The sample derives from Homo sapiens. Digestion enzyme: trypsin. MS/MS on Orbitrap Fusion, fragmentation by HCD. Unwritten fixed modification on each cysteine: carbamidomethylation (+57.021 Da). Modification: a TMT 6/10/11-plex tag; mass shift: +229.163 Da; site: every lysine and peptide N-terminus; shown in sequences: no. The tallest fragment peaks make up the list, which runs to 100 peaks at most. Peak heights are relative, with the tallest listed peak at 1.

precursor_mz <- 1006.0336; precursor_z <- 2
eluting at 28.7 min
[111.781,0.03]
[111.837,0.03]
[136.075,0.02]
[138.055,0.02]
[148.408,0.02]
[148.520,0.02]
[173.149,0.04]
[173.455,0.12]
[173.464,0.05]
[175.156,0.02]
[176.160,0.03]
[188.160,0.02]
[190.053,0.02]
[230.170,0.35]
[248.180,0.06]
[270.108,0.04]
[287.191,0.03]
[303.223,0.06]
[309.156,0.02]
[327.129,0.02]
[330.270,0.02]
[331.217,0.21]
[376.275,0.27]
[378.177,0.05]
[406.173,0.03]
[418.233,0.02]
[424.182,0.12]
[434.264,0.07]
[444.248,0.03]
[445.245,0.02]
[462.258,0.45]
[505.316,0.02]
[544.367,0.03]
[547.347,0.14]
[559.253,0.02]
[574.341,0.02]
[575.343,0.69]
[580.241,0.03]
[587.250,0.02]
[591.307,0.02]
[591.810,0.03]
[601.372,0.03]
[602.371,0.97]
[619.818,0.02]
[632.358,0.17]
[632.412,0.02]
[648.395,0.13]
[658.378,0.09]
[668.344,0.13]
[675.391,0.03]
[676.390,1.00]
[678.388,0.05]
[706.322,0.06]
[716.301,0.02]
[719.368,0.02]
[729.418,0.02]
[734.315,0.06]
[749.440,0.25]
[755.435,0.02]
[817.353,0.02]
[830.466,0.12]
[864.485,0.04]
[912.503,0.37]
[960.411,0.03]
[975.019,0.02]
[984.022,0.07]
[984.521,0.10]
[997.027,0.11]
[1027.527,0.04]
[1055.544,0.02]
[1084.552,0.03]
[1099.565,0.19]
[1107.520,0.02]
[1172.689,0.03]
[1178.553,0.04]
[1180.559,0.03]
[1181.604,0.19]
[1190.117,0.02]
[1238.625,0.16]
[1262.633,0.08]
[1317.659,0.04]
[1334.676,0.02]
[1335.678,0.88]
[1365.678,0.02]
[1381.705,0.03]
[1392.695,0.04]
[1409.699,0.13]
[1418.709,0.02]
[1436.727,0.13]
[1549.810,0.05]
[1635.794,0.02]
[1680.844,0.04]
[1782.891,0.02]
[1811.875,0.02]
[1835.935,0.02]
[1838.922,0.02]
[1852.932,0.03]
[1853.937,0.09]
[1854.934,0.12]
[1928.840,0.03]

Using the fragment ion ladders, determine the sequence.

Charge 2+ and m/z 1006.0336 put the neutral mass of the precursor at 2010.053 Da.

y ions, from the C-terminus, starting at water plus a proton (19.018):
y1 376.275: +357.257 = K(+229.16)
y2 505.316: +129.041 = E
y3 602.371: +97.055 = P
y4 749.440: +147.069 = F
y5 912.503: +163.063 = Y
y6 1027.527: +115.024 = D
y7 1084.552: +57.025 = G
y8 1181.604: +97.052 = P
y9 1238.625: +57.021 = G
y10 1335.678: +97.053 = P
y11 1436.727: +101.049 = T
y12 1549.810: +113.083 = L/I
y13 1680.844: +131.034 = M
Delta mass, final y ion to intact peptide (MH+): 330.22 = T with the terminal +229.16

The b series goes from the N-terminus, and its starting value is a proton (1.007):
b1 331.217: +330.210 = T with the terminal +229.16
b2 462.258: +131.041 = M
b3 575.343: +113.085 = L/I
b4 676.390: +101.047 = T
b6 830.466: +154.076 = a gap that could be G + P
b? 1099.565: +269.099 = a stretch of undetermined residues
b? 1262.633: +163.068 = Y
b? 1409.699: +147.066 = F
b? 1635.794: +226.095 = a gap that could be E + P
From the last b ion up to MH+ less water: 357.26 = K(+229.16)

The peptide comes out as TMLTPGPGDYFPEK, calculated mass 2010.054 Da. Telling L from I takes more than these masses.

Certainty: firm, 99%
Interpreted peaks: 136.075 Y immonium | 230.170 tag ion | 270.108 PGD internal | 303.223 a1 | 309.156 PGPG internal | 327.129 GPGD internal | 331.217 b1 | 376.275 y1 | 424.182 PGPGD internal | 434.264 a2 | 444.248 b2-H2O | 462.258 b2 | 505.316 y2 | 547.347 a3 | 575.343 b3 | 580.241 PGDYF internal | 587.250 PGPGDY internal | 591.307 y8^2 | 602.371 y3 | 619.818 y9^2 | 648.395 a4 | 658.378 b4-H2O | 668.344 y10^2 | 676.390 b4 | 749.440 y4 | 755.435 b5-H2O | 830.466 b6 | 912.503 y5 | 997.027 parent-H2O^2 | 1027.527 y6 | 1084.552 y7 | 1099.565 b9 | 1181.604 y8 | 1238.625 y9 | 1262.633 b10 | 1317.659 y10-H2O | 1335.678 y10 | 1381.705 a11 | 1409.699 b11 | 1418.709 y11-H2O | 1436.727 y11 | 1549.810 y12 | 1635.794 b13 | 1680.844 y13